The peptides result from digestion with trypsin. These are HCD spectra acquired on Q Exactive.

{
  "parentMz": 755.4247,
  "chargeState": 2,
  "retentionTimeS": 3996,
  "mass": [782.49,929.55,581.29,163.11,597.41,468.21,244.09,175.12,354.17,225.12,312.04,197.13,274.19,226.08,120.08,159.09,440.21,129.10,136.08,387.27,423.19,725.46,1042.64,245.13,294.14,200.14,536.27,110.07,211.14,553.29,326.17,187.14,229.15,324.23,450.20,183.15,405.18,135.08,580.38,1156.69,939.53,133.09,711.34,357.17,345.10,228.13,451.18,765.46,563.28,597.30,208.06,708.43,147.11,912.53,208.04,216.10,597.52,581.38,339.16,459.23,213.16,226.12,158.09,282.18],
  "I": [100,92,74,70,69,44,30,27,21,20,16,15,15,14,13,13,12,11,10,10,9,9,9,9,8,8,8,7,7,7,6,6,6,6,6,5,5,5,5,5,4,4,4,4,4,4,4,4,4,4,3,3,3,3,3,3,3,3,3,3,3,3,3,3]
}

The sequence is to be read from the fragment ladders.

Neutral precursor mass: 1508.835 Da, from m/z 755.4247 at charge 2+.

In the y series, reading runs from the C-terminus and begins at water plus a proton (19.018):
y1 175.12: +156.10 = R
y2 274.19: +99.07 = V
y3 387.27: +113.08 = L/I
y5 597.41: +210.14 = a mass that would fit L/I + P
y6 725.46: +128.05 = Q
y7 782.49: +57.03 = G
y8 929.55: +147.06 = F
y9 1042.64: +113.09 = L/I
y10 1156.69: +114.05 = N
Between the last y ion and the whole peptide (MH+): 353.15 = an unread stretch

b series | from N-terminus | start H+ (1.007):
b? 225.12: +224.11 = an unread stretch
b? 354.17: +129.05 = E
b? 468.21: +114.04 = N
b? 581.29: +113.08 = L/I

The steps fix <gap 224.11>ENLFGQ<gap 210.14>LVR, where a mass stands for residues that they leave open. L stands for leucine or isoleucine, which have the same mass.

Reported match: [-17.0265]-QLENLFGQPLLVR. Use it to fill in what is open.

The gap of 224.11 is [-17.0265]-QL, calculated 224.116.
The gap of 210.14 is PL, calculated 210.137.
Total: 1508.835 Da calculated, 1508.835 Da from the precursor.

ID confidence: very high, 99%
Peak labels: 120.08 (imm(F)), 158.09 (y1-NH3), 175.12 (y1), 183.15 (internal-PL-CO), 197.13 (a2), 200.14 (internal-NL-CO), 211.14 (internal-PL), 213.16 (internal-LV), 216.10 (internal-EN-CO), 225.12 (b2), 226.08 (internal-EN-H2O), 228.13 (internal-NL), 244.09 (internal-EN), 274.19 (y2), 324.23 (internal-PLL), 326.17 (a3), 339.16 (internal-LEN-H2O), 354.17 (b3), 357.17 (internal-LEN), 387.27 (y3), 440.21 (a4), 450.20 (b4-H2O), 451.18 (b4-NH3), 468.21 (b4), 553.29 (a5), 563.28 (b5-H2O), 580.38 (y5-NH3), 581.29 (b5), 597.41 (y5), 708.43 (y6-NH3), 711.34 (b6-NH3), 725.46 (y6), 765.46 (y7-NH3), 782.49 (y7), 912.53 (y8-NH3), 929.55 (y8), 1042.64 (y9), 1156.69 (y10)